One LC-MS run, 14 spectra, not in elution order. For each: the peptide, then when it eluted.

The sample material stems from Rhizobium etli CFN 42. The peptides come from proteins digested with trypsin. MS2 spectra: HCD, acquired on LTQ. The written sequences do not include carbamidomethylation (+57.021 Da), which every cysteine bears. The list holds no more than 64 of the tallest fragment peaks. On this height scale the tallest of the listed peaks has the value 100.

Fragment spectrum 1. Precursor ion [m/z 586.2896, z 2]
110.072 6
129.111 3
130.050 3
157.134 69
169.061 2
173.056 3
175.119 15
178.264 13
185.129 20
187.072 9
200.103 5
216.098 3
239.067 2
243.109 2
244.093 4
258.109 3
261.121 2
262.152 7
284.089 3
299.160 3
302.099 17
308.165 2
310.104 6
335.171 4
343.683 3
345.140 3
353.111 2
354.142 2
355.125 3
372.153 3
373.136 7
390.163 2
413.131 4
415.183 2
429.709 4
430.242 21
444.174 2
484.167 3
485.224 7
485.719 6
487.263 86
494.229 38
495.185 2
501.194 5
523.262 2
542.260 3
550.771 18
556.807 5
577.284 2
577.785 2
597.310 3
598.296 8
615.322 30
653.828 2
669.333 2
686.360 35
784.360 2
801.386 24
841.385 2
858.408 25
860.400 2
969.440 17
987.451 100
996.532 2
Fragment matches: 175.119 [y1 +R], 262.152 [y2 +S], 430.242 [y4 +PA], 487.263 [y5 +G], 615.322 [y6 +Q], 308.165 [y6^2], 686.360 [y7 +A], 343.683 [y7^2], 801.386 [y8 +D], 858.408 [y9 +G], 429.709 [y9^2], 987.451 [y10 +E], 494.229 [y10^2], 550.771 [y11^2 +L], 185.129 [b2 +AL], 597.310 [y6-H2O], 598.296 [y6-NH3], 299.160 [y6-H2O^2], 669.333 [y7-NH3], 335.171 [y7-NH3^2], 784.360 [y8-NH3], 841.385 [y9-NH3], 969.440 [y10-H2O], 485.224 [y10-H2O^2], 485.719 [y10-NH3^2], 542.260 [y11-NH3^2], 157.134 [a2], 577.284 [prec-H2O^2], 169.061 [EG-H2O internal], 173.056 [GD internal], 187.072 [EG internal], 200.103 [AQ internal], 244.093 [GDA internal], 284.089 [EGD-H2O internal], 302.099 [EGD internal], 372.153 [GDAQ internal], 373.136 [EGDA internal], 415.183 [LEGD internal], 577.785 [prec-H2O^2 M+1]
Proposed peptide: ALEGDAQGPASR
ID confidence: near certain, 99%
Also possible: none found
tR = 36.4 min

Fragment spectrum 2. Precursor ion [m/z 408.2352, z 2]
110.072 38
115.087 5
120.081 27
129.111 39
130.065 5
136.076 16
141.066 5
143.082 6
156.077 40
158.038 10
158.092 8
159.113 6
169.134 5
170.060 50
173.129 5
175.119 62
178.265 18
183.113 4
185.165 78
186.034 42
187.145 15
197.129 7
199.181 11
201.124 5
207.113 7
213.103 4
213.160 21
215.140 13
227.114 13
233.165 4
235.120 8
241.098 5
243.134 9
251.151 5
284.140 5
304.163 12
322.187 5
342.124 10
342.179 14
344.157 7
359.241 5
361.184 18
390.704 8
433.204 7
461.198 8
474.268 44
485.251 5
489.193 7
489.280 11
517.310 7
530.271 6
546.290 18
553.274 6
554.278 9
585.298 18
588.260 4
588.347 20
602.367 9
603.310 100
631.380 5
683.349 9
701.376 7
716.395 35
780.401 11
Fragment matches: 175.119 [y1 +R], 361.184 [y3 +AD], 474.268 [y4 +L], 603.310 [y5 +E], 716.395 [y6 +L], 213.160 [b2 +VL], 158.092 [y1-NH3], 344.157 [y3-NH3], 585.298 [y5-H2O], 185.165 [a2]
Proposed peptide: VLELADR
ID confidence: near certain, 98%
Also possible: none found
tR = 60.9 min

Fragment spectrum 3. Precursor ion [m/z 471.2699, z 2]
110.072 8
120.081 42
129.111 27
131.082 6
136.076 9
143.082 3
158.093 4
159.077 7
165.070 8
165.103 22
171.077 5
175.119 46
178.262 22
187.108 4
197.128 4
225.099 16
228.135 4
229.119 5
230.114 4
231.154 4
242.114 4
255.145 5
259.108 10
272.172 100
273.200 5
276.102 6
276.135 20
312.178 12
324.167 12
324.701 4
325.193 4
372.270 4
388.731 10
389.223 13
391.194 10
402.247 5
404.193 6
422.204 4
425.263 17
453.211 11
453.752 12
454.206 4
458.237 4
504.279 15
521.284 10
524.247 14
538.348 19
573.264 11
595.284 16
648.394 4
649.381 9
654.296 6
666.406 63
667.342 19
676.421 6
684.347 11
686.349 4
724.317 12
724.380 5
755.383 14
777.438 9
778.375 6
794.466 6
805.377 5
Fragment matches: 175.119 [y1 +R], 312.178 [y2 +H], 425.263 [y3 +L], 538.348 [y4 +L], 666.406 [y5 +Q], 794.466 [y6 +Q], 276.135 [b2 +FQ], 404.193 [b3 +Q], 158.093 [y1-NH3], 649.381 [y5-NH3], 325.193 [y5-NH3^2], 777.438 [y6-NH3], 389.223 [y6-NH3^2], 259.108 [b2-NH3], 110.072 [Imm-H], 120.081 [Imm-F]
Proposed peptide: FQQLLHR
ID confidence: near certain, 99%
Also possible: none found
Another precursor seems to contribute: SHVEAAELDADPR (3+, m/z 470.56): 225.099 [b2], 272.172 [y2], 324.167 [b3], 453.211 [b4], 458.237 [y4], 524.247 [b5], 573.264 [y5], 595.284 [b6], 686.349 [y6]
tR = 50.1 min

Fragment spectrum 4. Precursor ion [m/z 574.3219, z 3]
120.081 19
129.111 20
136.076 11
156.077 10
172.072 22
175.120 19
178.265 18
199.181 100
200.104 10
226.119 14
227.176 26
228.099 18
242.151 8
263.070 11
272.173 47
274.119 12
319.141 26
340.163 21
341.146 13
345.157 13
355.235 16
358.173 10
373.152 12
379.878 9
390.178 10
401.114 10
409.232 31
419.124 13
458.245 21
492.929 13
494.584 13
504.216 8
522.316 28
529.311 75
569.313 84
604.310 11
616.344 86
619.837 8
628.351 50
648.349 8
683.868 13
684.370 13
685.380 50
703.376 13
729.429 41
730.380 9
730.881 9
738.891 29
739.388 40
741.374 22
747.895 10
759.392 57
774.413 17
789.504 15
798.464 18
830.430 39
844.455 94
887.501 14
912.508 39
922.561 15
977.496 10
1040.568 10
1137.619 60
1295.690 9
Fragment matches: 175.120 [y1 +R], 272.173 [y2 +P], 409.232 [y3 +H], 522.316 [y4 +L], 685.380 [y5 +Y], 798.464 [y6 +L], 912.508 [y7 +N], 1040.568 [y8 +Q], 1137.619 [y9 +P], 569.313 [y9^2], 619.837 [y10^2 +T], 1295.690 [y11 +G], 648.349 [y11^2], 683.868 [y12^2 +A], 747.895 [y13^2 +Q], 227.176 [b2 +LI], 355.235 [b3 +Q], 738.891 [y13-H2O^2], 739.388 [y13-NH3^2], 199.181 [a2], 200.104 [QA internal], 226.119 [PQ internal], 242.151 [IQ internal], 340.163 [PQN internal], 358.173 [QAGT internal], 136.076 [Imm-Y], 684.370 [y12^2 M+1]
Proposed peptide: LIQAGTPQNLYLHPR
ID confidence: near certain, 99%
Also possible: none found
tR = 92.7 min

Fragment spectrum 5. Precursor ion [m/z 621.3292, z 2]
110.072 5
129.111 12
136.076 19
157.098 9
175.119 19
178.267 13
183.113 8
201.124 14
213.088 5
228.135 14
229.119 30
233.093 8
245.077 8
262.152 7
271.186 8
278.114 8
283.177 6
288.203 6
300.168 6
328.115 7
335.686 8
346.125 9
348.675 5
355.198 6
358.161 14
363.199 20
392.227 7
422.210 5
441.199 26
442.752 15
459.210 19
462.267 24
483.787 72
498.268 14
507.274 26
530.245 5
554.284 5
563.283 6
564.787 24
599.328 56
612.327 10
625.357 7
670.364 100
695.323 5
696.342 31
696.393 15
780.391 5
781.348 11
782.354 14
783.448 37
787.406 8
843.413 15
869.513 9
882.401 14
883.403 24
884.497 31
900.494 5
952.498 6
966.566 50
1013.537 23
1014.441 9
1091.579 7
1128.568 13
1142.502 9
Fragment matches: 175.119 [y1 +R], 262.152 [y2 +S], 363.199 [y3 +T], 462.267 [y4 +V], 599.328 [y5 +H], 300.168 [y5^2], 670.364 [y6 +A], 335.686 [y6^2], 783.448 [y7 +I], 392.227 [y7^2], 884.497 [y8 +T], 442.752 [y8^2], 1013.537 [y9 +E], 507.274 [y9^2], 1128.568 [y10 +D], 564.787 [y10^2], 229.119 [b2 +LD], 358.161 [b3 +E], 459.210 [b4 +T], 780.391 [b7 +IAH], 498.268 [y9-H2O^2], 441.199 [b4-H2O], 554.284 [b5-H2O], 201.124 [a2], 612.327 [prec-H2O^2], 245.077 [DE internal], 328.115 [DET-H2O internal], 346.125 [DET internal], 110.072 [Imm-H]
Proposed peptide: LDETIAHVTSR
ID confidence: near certain, 99%
Also possible: none found
Another precursor seems to contribute: VGAMTSMASETR (2+, m/z 620.79): 157.098 [b2], 228.135 [b3], 563.283 [y5], 781.348 [y7], 882.401 [y8]
tR = 57.5 min

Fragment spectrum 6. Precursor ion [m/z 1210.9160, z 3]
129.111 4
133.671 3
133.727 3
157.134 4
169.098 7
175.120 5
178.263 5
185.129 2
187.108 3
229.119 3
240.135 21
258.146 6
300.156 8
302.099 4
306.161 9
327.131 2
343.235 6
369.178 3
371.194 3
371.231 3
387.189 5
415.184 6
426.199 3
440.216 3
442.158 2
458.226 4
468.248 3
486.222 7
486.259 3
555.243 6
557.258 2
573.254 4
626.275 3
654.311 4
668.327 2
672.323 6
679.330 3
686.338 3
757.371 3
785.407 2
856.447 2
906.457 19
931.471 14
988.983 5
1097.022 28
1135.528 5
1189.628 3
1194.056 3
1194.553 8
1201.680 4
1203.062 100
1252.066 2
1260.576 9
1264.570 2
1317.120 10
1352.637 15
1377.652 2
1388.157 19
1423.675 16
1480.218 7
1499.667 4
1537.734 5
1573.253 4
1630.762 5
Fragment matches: 175.120 [y1 +R], 306.161 [y2 +M], 679.330 [y5 +LME], 906.457 [y7 +QV], 1135.528 [y9 +ND], 1264.570 [y10 +E], 1377.652 [y11 +L], 931.471 [y15^2], 988.983 [y16^2 +D], 1097.022 [y18^2 +SE], 1203.062 [y20^2 +PD], 1260.576 [y21^2 +D], 1317.120 [y22^2 +L], 1352.637 [y23^2 +A], 1388.157 [y24^2 +A], 1423.675 [y25^2 +A], 1480.218 [y26^2 +L], 1537.734 [y27^2 +D], 1573.253 [y28^2 +A], 1630.762 [y29^2 +D], 187.108 [b2 +VS], 258.146 [b3 +A], 371.231 [b4 +I], 486.259 [b5 +D], 672.323 [b7 +AD], 785.407 [b8 +L], 856.447 [b9 +A], 1194.056 [y20-H2O^2], 1194.553 [y20-NH3^2], 1252.066 [y21-NH3^2], 169.098 [b2-H2O], 240.135 [b3-H2O], 468.248 [b5-H2O], 654.311 [b7-H2O], 343.235 [a4], 157.134 [AI-CO internal], 185.129 [AI internal], 229.119 [ID internal], 300.156 [AID internal], 302.099 [DAD internal], 371.194 [QLE internal], 387.189 [SAID internal], 415.184 [IDAD internal]
Proposed peptide: VSAIDADLAAALDPDSEDRVTQLENDQVLMEMR
ID confidence: near certain, 99%
Also possible: none found
tR = 175.0 min

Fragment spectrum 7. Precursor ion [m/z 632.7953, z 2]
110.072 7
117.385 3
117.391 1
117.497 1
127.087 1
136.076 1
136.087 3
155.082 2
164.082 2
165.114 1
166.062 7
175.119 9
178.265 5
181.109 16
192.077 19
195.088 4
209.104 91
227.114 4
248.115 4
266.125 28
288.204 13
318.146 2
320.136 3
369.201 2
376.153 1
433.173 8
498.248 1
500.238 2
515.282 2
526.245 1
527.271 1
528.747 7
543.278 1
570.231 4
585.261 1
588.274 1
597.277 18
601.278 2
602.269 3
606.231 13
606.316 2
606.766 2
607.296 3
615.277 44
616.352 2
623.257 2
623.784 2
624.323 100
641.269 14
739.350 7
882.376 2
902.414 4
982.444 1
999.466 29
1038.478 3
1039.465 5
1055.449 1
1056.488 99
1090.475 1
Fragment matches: 175.119 [y1 +R], 369.201 [y3 +GH], 527.271 [y5 +SA], 624.323 [y6 +P], 739.350 [y7 +D], 902.414 [y8 +Y], 999.466 [y9 +P], 500.238 [y9^2], 1056.488 [y10 +G], 528.747 [y10^2], 597.277 [y11^2 +H], 209.104 [b2 +AH], 266.125 [b3 +G], 526.245 [b5 +PY], 641.269 [b6 +D], 1090.475 [b11], 606.316 [y6-H2O], 607.296 [y6-NH3], 982.444 [y9-NH3], 1038.478 [y10-H2O], 1039.465 [y10-NH3], 588.274 [y11-H2O^2], 248.115 [b3-H2O], 623.257 [b6-H2O], 181.109 [a2], 498.248 [a5], 127.087 [GP-CO internal], 155.082 [GP internal], 195.088 [HG internal], 318.146 [GPY internal], 376.153 [PYD internal], 433.173 [GPYD internal], 110.072 [Imm-H], 136.076 [Imm-Y]
Proposed peptide: AHGPYDPSAGHR
ID confidence: near certain, 99%
Also possible: none found
tR = 28.2 min

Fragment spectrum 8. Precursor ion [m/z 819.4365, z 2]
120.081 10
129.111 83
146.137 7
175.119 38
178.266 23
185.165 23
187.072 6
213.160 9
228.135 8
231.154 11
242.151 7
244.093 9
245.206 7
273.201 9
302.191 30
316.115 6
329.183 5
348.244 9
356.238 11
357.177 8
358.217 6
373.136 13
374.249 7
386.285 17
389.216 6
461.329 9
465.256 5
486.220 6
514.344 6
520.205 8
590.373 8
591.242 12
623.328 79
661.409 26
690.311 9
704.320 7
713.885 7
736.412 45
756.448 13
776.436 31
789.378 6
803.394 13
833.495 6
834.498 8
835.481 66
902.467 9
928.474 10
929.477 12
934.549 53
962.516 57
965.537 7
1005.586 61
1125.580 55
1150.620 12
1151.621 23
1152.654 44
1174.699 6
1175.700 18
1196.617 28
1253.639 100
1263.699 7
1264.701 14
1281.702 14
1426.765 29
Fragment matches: 175.119 [y1 +R], 389.216 [y3 +VD], 623.328 [y5 +PH], 736.412 [y6 +L], 835.481 [y7 +V], 934.549 [y8 +V], 1005.586 [y9 +A], 1152.654 [y10 +F], 1281.702 [y11 +E], 228.135 [b3 +IGG], 357.177 [b4 +E], 486.220 [b5 +E], 704.320 [b7 +FA], 803.394 [b8 +V], 902.467 [b9 +V], 1263.699 [y11-H2O], 329.183 [a4], 244.093 [GGE internal], 316.115 [GEE internal], 373.136 [GGEE internal], 120.081 [Imm-F]
Proposed peptide: IGGEEFAVVLPHVDR
ID confidence: near certain, 99%
Also possible: none found
tR = 131.1 min

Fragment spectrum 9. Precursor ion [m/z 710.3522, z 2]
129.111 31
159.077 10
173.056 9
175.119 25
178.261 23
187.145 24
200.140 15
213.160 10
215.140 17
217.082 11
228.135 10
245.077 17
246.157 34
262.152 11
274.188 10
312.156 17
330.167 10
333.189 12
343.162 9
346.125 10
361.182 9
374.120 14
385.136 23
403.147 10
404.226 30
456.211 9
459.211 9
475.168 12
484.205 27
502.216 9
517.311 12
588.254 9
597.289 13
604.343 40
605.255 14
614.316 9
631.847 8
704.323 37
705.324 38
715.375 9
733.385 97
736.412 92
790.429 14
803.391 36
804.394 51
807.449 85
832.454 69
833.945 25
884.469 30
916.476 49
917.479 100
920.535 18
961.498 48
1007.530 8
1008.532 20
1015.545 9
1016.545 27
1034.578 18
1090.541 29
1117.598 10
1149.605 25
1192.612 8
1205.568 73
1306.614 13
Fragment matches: 175.119 [y1 +R], 262.152 [y2 +S], 333.189 [y3 +A], 404.226 [y4 +A], 517.311 [y5 +I], 604.343 [y6 +S], 733.385 [y7 +E], 832.454 [y8 +V], 961.498 [y9 +E], 1090.541 [y10 +E], 1205.568 [y11 +D], 1306.614 [y12 +T], 215.140 [b2 +LT], 330.167 [b3 +D], 459.211 [b4 +E], 588.254 [b5 +E], 715.375 [y7-H2O], 312.156 [b3-H2O], 187.145 [a2], 346.125 [TDE internal], 374.120 [DEE internal], 475.168 [TDEE internal]
Proposed peptide: LTDEEVESIAASR
ID confidence: near certain, 99%
Also possible: none found
Another precursor seems to contribute: GDETVLVVEDDAR (2+, m/z 709.35): 173.056 [b2], 246.157 [y2], 361.182 [y3], 403.147 [b4], 502.216 [b5], 605.255 [y5], 704.323 [y6], 803.391 [y7], 916.476 [y8], 1015.545 [y9]
tR = 96.9 min

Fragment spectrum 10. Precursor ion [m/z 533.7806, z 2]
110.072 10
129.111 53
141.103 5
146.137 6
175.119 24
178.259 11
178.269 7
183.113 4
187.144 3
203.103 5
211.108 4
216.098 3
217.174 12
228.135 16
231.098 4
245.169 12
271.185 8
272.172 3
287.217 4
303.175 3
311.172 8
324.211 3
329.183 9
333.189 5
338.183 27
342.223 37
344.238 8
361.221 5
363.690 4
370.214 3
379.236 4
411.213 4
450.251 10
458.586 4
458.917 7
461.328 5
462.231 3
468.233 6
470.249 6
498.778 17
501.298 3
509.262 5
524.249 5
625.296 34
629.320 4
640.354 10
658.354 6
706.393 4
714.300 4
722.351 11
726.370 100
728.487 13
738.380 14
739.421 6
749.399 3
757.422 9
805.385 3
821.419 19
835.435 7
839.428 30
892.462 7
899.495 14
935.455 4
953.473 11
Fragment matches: 175.119 [y1 +R], 338.183 [y2 +Y], 524.249 [y4 +AD], 625.296 [y5 +T], 738.380 [y6 +I], 839.428 [y7 +T], 953.473 [y8 +N], 228.135 [b2 +IN], 329.183 [b3 +T], 821.419 [y7-H2O], 411.213 [y7-H2O^2], 935.455 [y8-H2O], 468.233 [y8-H2O^2], 211.108 [b2-NH3], 311.172 [b3-H2O]
Proposed peptide: INTITADYR
ID confidence: near certain, 99%
Also possible: none found
tR = 63.8 min

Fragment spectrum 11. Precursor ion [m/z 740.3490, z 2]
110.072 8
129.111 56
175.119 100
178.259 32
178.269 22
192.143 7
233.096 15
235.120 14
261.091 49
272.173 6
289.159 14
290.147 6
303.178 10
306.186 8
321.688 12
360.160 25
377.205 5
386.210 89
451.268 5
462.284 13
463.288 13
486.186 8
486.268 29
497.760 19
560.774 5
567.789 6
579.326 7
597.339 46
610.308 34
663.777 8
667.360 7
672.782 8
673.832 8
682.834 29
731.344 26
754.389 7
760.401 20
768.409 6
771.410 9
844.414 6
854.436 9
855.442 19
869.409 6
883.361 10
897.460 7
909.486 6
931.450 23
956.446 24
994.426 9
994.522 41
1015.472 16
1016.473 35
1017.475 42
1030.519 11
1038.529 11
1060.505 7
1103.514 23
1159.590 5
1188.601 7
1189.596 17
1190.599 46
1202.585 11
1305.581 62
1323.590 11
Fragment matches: 175.119 [y1 +R], 290.147 [y2 +D], 597.339 [y5 +PPI], 760.401 [y6 +Y], 897.460 [y7 +H], 994.522 [y8 +P], 497.760 [y8^2], 682.834 [y12^2], 486.186 [b5], 883.361 [b8 +PHY], 1305.581 [b12], 579.326 [y5-H2O], 567.789 [y10-H2O^2], 673.832 [y12-H2O^2], 731.344 [prec-H2O^2], 110.072 [Imm-H]
Proposed peptide: DPDGTPHYPPIDR
ID confidence: very likely, 95%
Also possible: none found
Another precursor seems to contribute: MEVFSDERPVDR (2+, m/z 740.35): 261.091 [b2], 360.160 [b3], 486.268 [y4], 771.410 [y6], 994.426 [b8]
tR = 70.5 min

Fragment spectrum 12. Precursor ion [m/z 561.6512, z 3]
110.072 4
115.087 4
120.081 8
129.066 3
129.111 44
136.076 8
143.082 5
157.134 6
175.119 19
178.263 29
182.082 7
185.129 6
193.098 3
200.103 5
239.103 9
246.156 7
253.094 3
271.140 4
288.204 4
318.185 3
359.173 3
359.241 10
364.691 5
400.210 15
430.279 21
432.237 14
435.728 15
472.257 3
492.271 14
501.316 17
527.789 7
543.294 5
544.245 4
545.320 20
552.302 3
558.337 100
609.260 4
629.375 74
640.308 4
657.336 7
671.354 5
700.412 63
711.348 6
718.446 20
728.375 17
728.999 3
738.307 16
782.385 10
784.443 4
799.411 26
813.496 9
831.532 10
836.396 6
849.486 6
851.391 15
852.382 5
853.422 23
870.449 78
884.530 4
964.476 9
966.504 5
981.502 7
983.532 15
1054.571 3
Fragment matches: 175.119 [y1 +R], 288.204 [y2 +I], 359.241 [y3 +A], 430.279 [y4 +A], 501.316 [y5 +A], 558.337 [y6 +G], 629.375 [y7 +A], 700.412 [y8 +A], 813.496 [y9 +I], 884.530 [y10 +A], 543.294 [b5], 657.336 [b6 +N], 728.375 [b7 +A], 799.411 [b8 +A], 870.449 [b9 +A], 983.532 [b10 +I], 1054.571 [b11 +A], 640.308 [b6-NH3], 711.348 [b7-NH3], 782.385 [b8-NH3], 853.422 [b9-NH3], 966.504 [b10-NH3], 115.087 [AA-CO internal], 129.066 [AG internal], 143.082 [AA internal], 157.134 [AI-CO internal], 185.129 [AI internal], 200.103 [AAG internal], 271.140 [AAGA internal], 359.173 [PFN internal], 472.257 [PFNL internal], 120.081 [Imm-F]
Proposed peptide: APFNLNAAAIAAGAAAIR
ID confidence: near certain, 98%
Also possible: none found
tR = 161.1 min

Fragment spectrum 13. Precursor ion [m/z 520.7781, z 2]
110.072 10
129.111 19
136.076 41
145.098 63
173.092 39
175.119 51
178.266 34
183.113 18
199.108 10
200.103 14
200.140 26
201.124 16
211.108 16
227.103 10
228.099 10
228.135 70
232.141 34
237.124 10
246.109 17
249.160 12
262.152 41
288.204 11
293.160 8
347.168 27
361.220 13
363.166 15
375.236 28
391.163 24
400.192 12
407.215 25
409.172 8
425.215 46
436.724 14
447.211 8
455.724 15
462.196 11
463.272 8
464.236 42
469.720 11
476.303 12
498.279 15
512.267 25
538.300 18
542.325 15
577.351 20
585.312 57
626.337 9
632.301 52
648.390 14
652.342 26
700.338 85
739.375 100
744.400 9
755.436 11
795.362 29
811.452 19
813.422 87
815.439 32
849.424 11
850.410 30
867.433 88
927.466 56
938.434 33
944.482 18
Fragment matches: 175.119 [y1 +R], 262.152 [y2 +S], 361.220 [y3 +V], 498.279 [y4 +H], 585.312 [y5 +S], 293.160 [y5^2], 700.338 [y6 +D], 813.422 [y7 +L], 407.215 [y7^2], 927.466 [y8 +N], 464.236 [y8^2], 228.135 [b2 +IN], 455.724 [y8-NH3^2], 211.108 [b2-NH3], 200.140 [a2], 512.267 [prec-NH3^2], 110.072 [Imm-H]
Proposed peptide: INLDSHVSR
ID confidence: near certain, 99%
Also possible: none found
tR = 42.1 min

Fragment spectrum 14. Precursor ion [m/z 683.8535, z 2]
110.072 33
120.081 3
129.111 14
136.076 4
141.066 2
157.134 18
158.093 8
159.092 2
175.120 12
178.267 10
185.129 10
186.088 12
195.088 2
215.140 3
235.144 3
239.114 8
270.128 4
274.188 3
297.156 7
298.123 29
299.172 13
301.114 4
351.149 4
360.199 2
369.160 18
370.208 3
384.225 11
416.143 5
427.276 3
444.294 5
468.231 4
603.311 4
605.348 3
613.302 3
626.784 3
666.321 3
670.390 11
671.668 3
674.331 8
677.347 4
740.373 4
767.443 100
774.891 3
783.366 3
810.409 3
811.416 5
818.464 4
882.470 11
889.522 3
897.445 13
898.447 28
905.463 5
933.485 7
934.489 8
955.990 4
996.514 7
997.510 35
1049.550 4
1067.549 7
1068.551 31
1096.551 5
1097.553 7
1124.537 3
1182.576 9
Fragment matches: 175.120 [y1 +R], 274.188 [y2 +V], 444.294 [y4 +AV], 670.390 [y6 +PE], 767.443 [y7 +P], 384.225 [y7^2], 882.470 [y8 +D], 1182.576 [y11 +NAD], 185.129 [b2 +AI], 299.172 [b3 +N], 370.208 [b4 +A], 158.093 [y1-NH3], 157.134 [a2], 186.088 [NA internal], 301.114 [NAD internal], 416.143 [NADD internal]
Proposed peptide: AINADDPPEAVVR
ID confidence: near certain, 99%
Also possible: none found
tR = 77.8 min